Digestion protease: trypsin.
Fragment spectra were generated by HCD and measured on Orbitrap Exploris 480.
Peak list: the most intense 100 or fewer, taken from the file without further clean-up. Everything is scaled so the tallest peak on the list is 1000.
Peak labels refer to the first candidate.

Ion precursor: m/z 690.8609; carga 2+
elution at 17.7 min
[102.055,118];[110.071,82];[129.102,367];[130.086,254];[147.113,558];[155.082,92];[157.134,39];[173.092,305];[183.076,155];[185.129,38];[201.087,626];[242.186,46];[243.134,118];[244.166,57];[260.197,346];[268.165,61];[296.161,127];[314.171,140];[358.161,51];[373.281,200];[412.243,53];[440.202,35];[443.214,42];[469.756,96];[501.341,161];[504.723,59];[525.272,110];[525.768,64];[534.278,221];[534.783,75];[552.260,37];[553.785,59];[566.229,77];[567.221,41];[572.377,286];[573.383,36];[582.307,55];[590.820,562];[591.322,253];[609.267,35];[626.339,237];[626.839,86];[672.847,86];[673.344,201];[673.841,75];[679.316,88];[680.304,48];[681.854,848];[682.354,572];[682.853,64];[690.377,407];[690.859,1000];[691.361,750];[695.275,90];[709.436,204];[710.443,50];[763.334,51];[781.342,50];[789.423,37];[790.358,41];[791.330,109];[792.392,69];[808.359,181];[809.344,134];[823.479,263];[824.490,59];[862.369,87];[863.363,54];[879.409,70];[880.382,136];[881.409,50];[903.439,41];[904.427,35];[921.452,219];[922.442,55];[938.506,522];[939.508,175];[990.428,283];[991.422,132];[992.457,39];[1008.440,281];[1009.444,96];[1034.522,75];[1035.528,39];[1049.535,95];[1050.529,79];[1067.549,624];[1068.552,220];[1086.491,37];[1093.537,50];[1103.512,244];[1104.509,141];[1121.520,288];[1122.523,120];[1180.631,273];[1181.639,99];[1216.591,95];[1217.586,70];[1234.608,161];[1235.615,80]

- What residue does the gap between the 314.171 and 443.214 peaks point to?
  The peaks are 129.043 apart, matching glutamate (E) with residue mass 129.043.

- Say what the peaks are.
  102.055 -> a1; 110.071 -> imm(H); 129.102 -> y1-H2O; 130.086 -> y1-NH3; 147.113 -> y1; 157.134 -> internal AL-CO; 173.092 -> a2; 183.076 -> b2-H2O; 185.129 -> internal AL; 201.087 -> b2; 242.186 -> y2-H2O; 243.134 -> internal LE; 260.197 -> y2; 296.161 -> b3-H2O; 314.171 -> b3; 358.161 -> internal LED; 373.281 -> y3; 412.243 -> y7^2; 443.214 -> b4; 469.756 -> y8^2; 501.341 -> y4; 504.723 -> b9^2; 525.272 -> y9-H2O^2; 534.278 -> y9^2; 534.783 -> y9^2 iso1; 552.260 -> b10-H2O^2; 572.377 -> y5; 573.383 -> y5 iso1; 582.307 -> y10-NH3^2; 590.820 -> y10^2; 591.322 -> y10^2 iso1; 626.339 -> y11^2; 626.839 -> y11^2 iso1; 681.854 -> precursor-H2O^2; 682.354 -> precursor-H2O^2 iso1; 682.853 -> precursor-H2O^2 iso2; 690.859 -> precursor^2; 691.361 -> precursor^2 iso1; 709.436 -> y6; 710.443 -> y6 iso1; 791.330 -> b7-H2O; 809.344 -> b7; 823.479 -> y7; 824.490 -> y7 iso1; 862.369 -> b8-H2O; 880.382 -> b8; 938.506 -> y8; 939.508 -> y8 iso1; 990.428 -> b9-H2O; 1008.440 -> b9; 1009.444 -> b9 iso1; 1049.535 -> y9-H2O; 1050.529 -> y9-H2O iso1; 1067.549 -> y9; 1068.552 -> y9 iso1; 1103.512 -> b10-H2O; 1104.509 -> b10-H2O iso1; 1121.520 -> b10; 1122.523 -> b10 iso1; 1180.631 -> y10; 1181.639 -> y10 iso1; 1216.591 -> b11-H2O; 1217.586 -> b11-H2O iso1; 1234.608 -> b11; 1235.615 -> b11 iso1

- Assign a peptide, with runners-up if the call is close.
  EALEDNHAQLLK, confident, 99%